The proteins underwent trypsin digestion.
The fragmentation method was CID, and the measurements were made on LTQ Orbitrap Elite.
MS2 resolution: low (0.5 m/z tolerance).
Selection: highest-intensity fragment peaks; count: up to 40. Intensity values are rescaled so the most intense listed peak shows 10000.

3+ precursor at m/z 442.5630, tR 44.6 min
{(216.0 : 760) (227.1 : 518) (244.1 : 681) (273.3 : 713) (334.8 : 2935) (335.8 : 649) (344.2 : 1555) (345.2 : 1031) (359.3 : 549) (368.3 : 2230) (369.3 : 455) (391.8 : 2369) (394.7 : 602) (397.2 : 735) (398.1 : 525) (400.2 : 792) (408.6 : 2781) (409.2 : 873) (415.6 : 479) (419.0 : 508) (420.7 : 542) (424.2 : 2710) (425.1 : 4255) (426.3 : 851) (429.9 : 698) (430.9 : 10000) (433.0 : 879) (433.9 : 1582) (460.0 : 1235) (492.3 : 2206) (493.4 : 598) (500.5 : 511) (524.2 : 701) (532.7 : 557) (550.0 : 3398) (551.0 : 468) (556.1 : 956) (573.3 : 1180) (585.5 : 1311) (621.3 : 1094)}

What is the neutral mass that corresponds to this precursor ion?
Result 1324.667 Da; calc: (m/z − 1.00728) × 3.

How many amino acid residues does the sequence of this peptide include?
It has 11 residues.

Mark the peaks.
  244.1 y2 +PK
  492.3 y4 +FT
  621.3 y5 +E
  368.3 y6^2 +N
  425.1 y7^2 +L
  227.1 y2-NH3
  573.3 b5-H2O
  344.2 b6-H2O^2
  493.4 y4 13C

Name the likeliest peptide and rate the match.
  EKYGLNEFTPK, 0.99

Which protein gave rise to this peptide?
P-type Ca(2+) transporter (BN1095_260025, A0A069A961), residues 43 to 53 (shared; other genes: 3).

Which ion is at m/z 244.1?
The signal at m/z 244.1 is annotated y2: the last 2 residues (PK), charge 1+.

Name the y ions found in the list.
y2, y4, y5, y6 and y7.

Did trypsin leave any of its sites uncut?
After K2; 1 in total.